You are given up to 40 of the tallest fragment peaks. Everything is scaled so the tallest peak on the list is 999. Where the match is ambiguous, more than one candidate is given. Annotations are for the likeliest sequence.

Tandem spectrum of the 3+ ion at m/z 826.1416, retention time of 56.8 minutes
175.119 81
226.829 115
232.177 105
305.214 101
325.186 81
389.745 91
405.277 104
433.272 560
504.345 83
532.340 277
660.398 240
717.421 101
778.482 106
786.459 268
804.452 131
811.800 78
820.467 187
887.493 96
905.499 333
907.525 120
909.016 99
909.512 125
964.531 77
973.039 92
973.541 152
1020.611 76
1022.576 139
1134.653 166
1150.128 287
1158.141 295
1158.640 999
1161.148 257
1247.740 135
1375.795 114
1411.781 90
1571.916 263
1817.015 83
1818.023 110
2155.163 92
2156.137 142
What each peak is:
* 175.119 = y1 +R
* 778.482 = y4 +NGK(tmtpro)
* 389.745 = y4++
* 907.525 = y5 +E
* 1020.611 = y6 +L
* 1134.653 = y7 +N
* 1247.740 = y8 +L
* 1375.795 = y9 +Q
* 1571.916 = y11 +PV
* 786.459 = y11++
* 1817.015 = y14 +GST
* 909.016 = y14++
* 973.039 = y15++ +Q
* 1022.576 = y16++ +V
* 433.272 = b1 +(tmtpro)-Q
* 532.340 = b2 +V
* 660.398 = b3 +Q
* 717.421 = b4 +G
* 804.452 = b5 +S
* 905.499 = b6 +T
* 964.531 = y15-NH3++
* 887.493 = b6-H2O
* 405.277 = a1
* 504.345 = a2
* 820.467 = prec-NH3+++
* 325.186 = int. PVQ
* 305.214 = cleaved tag
* 909.512 = y14++ M+1
* 973.541 = y15++ M+1
* 1818.023 = y14 M+1
Top hit: (tmtpro)-QVQGSTPVQLNLENGK(tmtpro)R (0.99)
Molecular formula: C94[13C]14H184N28[15N]4O33
Calculated monoisotopic mass: 2475.4055 Da
Error: -1.0 ppm
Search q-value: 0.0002

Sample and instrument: Proteins were proteolysed with trypsin. The peptides were measured on Orbitrap Fusion Lumos.